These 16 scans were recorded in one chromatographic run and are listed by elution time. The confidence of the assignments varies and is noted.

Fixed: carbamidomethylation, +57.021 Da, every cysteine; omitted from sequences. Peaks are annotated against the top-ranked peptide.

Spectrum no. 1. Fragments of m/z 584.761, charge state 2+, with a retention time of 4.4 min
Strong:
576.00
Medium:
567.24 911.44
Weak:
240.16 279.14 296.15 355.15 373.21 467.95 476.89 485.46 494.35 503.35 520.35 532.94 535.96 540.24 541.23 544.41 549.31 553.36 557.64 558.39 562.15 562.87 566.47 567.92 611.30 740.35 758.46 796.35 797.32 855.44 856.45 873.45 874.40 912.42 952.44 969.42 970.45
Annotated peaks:
ion	m/z
y2	296.15
y4	540.24
y7	796.35
y8	911.44
y9++	520.35
b5	558.39
b7	758.46
b8	873.45
b2-H2O	240.16
b7-H2O	740.35
b8-H2O	855.44
precursor-H2O++	576.00
y7 isotope	797.32
b8 isotope	874.40
y8 isotope	912.42
Best match: EKN[+0.9840]GKAEDNY
Confidence in the match: firm, 99%
Modified residues: deamidation on N3
Bond coverage: 7 of 9

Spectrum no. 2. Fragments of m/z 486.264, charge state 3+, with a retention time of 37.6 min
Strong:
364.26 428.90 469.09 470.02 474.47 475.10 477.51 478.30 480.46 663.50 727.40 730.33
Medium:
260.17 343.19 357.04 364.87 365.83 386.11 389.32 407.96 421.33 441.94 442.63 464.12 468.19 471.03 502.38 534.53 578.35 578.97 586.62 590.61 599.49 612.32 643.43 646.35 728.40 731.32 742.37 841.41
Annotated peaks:
ion	m/z
y2	260.17
y3	389.32
y4	502.38
y6	727.40
y6++	364.26
y7++	407.96
y10++	586.62
y11+++	428.90
b7	730.33
b11++	599.49
b12++	663.50
y5-H2O	612.32
precursor-H2O+++	480.46
y6 isotope	728.40
b7 isotope	731.32
Best match: N[+0.9840]GIRSNSPQLEKL
Confidence in the match: fair, 80%
Runners-up: NGIRSN[+0.9840]SPQLEKL (speculative, 15%)

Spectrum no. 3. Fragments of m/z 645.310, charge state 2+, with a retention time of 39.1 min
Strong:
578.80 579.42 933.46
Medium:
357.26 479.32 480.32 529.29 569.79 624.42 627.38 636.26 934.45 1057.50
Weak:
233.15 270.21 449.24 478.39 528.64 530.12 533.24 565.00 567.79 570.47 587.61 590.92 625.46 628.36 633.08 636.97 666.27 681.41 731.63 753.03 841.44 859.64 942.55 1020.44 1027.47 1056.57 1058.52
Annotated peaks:
ion	m/z
y2	233.15
y4	449.24
y6	666.27
y9	933.46
y10	1020.44
b2	270.21
b3	357.26
b6	624.42
b7	681.41
b8	841.44
b9	942.55
b10	1057.50
b10++	529.29
b11++	578.80
precursor-H2O++	636.26
b6 isotope	625.46
y9 isotope	934.45
b10 isotope	1058.52
Best match: RLSPGLGCTDVD
Confidence in the match: firm, 99%
Modified residues: only the fixed ones
Bond coverage: 8 of 11

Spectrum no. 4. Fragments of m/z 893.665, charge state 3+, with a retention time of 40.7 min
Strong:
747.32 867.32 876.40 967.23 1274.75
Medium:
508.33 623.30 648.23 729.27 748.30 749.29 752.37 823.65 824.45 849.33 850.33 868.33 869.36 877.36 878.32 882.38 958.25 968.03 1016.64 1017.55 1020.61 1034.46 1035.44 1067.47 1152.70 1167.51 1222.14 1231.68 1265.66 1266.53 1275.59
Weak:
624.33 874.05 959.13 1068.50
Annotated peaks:
ion	m/z
y4	508.33
y5	623.30
y6	752.37
y7	867.32
y9	1067.47
y13++	823.65
y14++	874.05
y16++	967.23
y17++	1016.64
b6	648.23
b7	747.32
b8	876.40
b10	1034.46
y7-H2O	849.33
b7-H2O	729.27
b15++ or y7-NH3	850.33
y5 isotope	624.33
b7 isotope	748.30
y7 isotope	868.33
b8 isotope	877.36
b10 isotope	1035.44
y9 isotope	1068.50
Best match: CTDPSSVEGTCEECSIDEDCKSN
Confidence in the match: good, 90%
Modified residues: only the fixed ones
Bond coverage: 10 of 22

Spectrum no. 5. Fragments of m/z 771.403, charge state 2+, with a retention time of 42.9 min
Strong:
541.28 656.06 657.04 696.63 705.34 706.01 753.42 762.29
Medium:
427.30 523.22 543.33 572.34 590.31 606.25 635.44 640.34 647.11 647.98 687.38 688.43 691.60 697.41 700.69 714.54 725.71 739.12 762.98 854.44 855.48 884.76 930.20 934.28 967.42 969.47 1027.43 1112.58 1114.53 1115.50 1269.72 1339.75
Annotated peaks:
ion	m/z
y4	427.30
y8	854.44
y9	969.47
b5	572.34
b6	687.38
b9	1027.43
b10	1114.53
b12++	656.06
b13++	705.34
precursor-H2O++	762.29
b6 isotope	688.43
y8 isotope	855.48
b10 isotope	1115.50
Best match: VESQKDPENSPVVL picked at isotope +1
Confidence in the match: good, 90%
Modified residues: none
Bond coverage: 6 of 13

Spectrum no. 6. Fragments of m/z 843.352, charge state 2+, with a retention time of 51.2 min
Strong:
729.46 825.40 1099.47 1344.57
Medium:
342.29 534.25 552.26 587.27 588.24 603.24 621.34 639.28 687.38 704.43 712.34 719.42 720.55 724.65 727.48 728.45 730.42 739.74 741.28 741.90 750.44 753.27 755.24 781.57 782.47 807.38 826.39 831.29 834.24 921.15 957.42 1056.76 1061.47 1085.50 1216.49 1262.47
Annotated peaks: -
Best match: unidentified

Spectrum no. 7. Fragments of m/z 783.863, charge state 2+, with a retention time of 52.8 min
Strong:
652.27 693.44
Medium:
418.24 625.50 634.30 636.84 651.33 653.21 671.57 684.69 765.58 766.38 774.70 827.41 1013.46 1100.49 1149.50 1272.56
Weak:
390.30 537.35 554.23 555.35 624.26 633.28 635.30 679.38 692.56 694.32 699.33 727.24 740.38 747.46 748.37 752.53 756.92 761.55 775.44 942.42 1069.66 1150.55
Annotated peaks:
ion	m/z
y5	554.23
y7	740.38
y11	1149.50
b3	418.24
b6	699.33
b7	827.41
b8	942.42
b9	1013.46
b10	1100.49
b12	1272.56
b12++	636.84
b13++	693.44
a3	390.30
precursor-H2O++	774.70
y11 isotope	1150.55
Best match: RNFPPSQDASGDLY
Confidence in the match: firm, 99%
Modified residues: none
Bond coverage: 8 of 13

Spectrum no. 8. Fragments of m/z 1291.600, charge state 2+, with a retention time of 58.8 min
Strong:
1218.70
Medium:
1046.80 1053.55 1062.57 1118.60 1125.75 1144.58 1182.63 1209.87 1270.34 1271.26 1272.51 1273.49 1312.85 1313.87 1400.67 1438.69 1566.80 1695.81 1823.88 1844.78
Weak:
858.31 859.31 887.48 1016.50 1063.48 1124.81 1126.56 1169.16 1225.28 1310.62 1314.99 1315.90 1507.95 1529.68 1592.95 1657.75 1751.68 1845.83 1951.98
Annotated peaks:
ion	m/z
y7	887.48
y8	1016.50
y9	1144.58
y10	1272.51
y11	1400.67
y12	1529.68
y13	1657.75
b9	1053.55
b10	1182.63
b11	1310.62
b12	1438.69
b13	1566.80
b14	1695.81
b15	1823.88
b16	1951.98
y10 isotope	1273.49
Best match: SLPELEQQQEQQQEQQQEQVQ
Confidence in the match: good, 90%
Modified residues: none
Bond coverage: 9 of 20

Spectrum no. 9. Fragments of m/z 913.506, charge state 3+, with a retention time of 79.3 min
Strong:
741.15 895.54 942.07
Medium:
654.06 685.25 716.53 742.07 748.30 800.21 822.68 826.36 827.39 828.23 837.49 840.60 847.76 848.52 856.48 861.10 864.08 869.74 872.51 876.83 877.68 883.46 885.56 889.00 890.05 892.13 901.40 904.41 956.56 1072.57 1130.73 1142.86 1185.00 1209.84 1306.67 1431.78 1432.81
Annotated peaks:
ion	m/z
y9	1072.57
y10	1209.84
y11	1306.67
y11++	654.06
y20++	1142.86
b13	1431.78
b16++	883.46
b23+++	869.74
y8-NH3	956.56
y15-H2O++	872.51
y6 or b13++	716.53
b13 isotope	1432.81
Best match: KVILGAHQEVNLEPHVQEIEVSRL picked at isotope +1
Confidence in the match: good, 90%
Modified residues: none
Bond coverage: 6 of 23

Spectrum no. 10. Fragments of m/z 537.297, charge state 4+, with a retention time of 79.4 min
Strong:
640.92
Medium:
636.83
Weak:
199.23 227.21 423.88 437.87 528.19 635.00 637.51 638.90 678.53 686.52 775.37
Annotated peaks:
ion	m/z
y11++	636.83
y17+++	640.92
b2	227.21
b7	775.37
b8++	437.87
a2	199.23
Best match: LLPHANEVSQKIGDNLREL
Confidence in the match: tentative, 60%

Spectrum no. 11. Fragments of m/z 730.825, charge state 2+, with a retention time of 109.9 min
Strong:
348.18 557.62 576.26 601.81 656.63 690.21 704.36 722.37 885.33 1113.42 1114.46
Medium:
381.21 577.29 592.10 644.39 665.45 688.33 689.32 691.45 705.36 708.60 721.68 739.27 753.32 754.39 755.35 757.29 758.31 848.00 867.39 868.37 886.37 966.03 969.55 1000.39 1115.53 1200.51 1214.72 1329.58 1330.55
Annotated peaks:
ion	m/z
y3	348.18
y5	576.26
y6	704.36
y7	867.39
b6	757.29
b7	885.33
b8	1000.39
b9	1113.42
b10	1200.51
b11	1329.58
b6-H2O	739.27
precursor-H2O++	721.68
y6 isotope	705.36
b6 isotope	758.31
Best match: TFN[+0.9840]ETYQDISEL
Confidence in the match: good, 85%
Modified residues: deamidation on N3
Bond coverage: 7 of 11

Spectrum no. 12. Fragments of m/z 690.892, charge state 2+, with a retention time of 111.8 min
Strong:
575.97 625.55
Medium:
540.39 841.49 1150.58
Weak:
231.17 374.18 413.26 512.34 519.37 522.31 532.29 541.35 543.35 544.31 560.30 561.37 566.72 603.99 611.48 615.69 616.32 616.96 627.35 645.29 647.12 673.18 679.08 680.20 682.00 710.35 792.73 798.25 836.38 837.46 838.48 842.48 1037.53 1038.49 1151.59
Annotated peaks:
ion	m/z
y2	231.17
y5	544.31
y8	841.49
b7	540.39
b10	837.46
b12	1037.53
b13	1150.58
b7-H2O	522.31
precursor-H2O++	682.00
b7 isotope	541.35
b10 isotope	838.48
y8 isotope	842.48
b12 isotope	1038.49
b13 isotope	1151.59
Best match: LAGAAGVPAEEAIVL
Confidence in the match: good, 90%
Modified residues: none
Bond coverage: 4 of 14

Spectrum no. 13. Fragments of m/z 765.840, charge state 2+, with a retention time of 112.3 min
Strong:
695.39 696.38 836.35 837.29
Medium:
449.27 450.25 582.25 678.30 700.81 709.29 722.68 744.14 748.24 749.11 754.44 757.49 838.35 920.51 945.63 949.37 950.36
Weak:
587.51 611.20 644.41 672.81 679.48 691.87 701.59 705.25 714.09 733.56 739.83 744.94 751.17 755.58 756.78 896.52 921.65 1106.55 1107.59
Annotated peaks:
ion	m/z
y4	611.20
y6	836.35
y7	949.37
b5	582.25
b6	695.39
b8	920.51
b9	1106.55
b6-NH3	678.30
precursor-H2O++	756.78
b6 isotope	696.38
y6 isotope	837.29
b8 isotope	921.65
y7 isotope	950.36
Best match: NIPEQLPQWDMC
Confidence in the match: good, 90%
Modified residues: only the fixed ones
Bond coverage: 4 of 11

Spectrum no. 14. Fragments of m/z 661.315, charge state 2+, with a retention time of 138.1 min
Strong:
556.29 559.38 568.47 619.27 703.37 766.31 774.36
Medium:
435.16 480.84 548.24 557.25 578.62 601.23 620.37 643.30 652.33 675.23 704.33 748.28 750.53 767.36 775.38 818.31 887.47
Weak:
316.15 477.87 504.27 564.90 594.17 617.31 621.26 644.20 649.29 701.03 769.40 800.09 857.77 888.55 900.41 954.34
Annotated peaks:
ion	m/z
y5	556.29
y6	703.37
y7	774.36
y8	887.47
b4	435.16
b5	548.24
b6	619.27
b7	766.31
b6-H2O	601.23
b7-H2O	748.28
precursor-H2O++	652.33
y5 isotope	557.25
b6 isotope	620.37
y6 isotope	704.33
b7 isotope	767.36
y7 isotope	775.38
y8 isotope	888.55
Best match: DDGFLAFPGHVF
Confidence in the match: good, 90%
Modified residues: none
Bond coverage: 4 of 11

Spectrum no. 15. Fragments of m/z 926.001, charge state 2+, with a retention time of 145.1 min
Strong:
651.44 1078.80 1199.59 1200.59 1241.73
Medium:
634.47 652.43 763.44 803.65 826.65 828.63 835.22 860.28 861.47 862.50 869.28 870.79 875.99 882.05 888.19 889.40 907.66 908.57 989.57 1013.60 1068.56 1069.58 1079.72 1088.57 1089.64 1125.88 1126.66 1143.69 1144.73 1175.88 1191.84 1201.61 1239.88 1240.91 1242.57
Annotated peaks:
ion	m/z
y11	1199.59
b6	651.44
b10	1088.57
b6-NH3	634.47
y9 or b9	989.57
b6 isotope	652.43
b10 isotope	1089.64
y11 isotope	1200.59
Best match: QLPQALPIQVDSEEGLL picked at isotope +1
Confidence in the match: good, 90%
Modified residues: none
Bond coverage: 2 of 16

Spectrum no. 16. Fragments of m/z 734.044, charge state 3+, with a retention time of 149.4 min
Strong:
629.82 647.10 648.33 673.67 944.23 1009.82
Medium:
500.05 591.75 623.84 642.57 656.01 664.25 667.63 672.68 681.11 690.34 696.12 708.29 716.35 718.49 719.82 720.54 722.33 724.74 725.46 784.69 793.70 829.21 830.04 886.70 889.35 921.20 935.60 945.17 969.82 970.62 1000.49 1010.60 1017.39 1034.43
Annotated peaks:
ion	m/z
y7	889.35
y8	1017.39
y12++	708.29
b9++	500.05
b12++	656.01
b13++	719.82
b14++	793.70
b15++	829.21
b16++	886.70
b17++	944.23
b17+++	629.82
b18++	1009.82
b18+++	673.67
b12-H2O++	647.10
b11++ or b16+++	591.75
b14-H2O++ or b7	784.69
y8-NH3 or b18-H2O++	1000.49
Best match: RDASKILVDALQKFADDMY picked at isotope +1
Confidence in the match: firm, 99%
Modified residues: none
Bond coverage: 10 of 18

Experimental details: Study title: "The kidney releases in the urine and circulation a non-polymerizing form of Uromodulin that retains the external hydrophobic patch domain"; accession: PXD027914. Sample species: Homo sapiens. Conditions of this sample: method: Orbitrap Fusion Lumos, chymotrypsin digest, CID. The protease here was chymotrypsin. The technique used to fragment the peptides was CID. Low-resolution MS/MS; allow 0.5 m/z on fragment masses.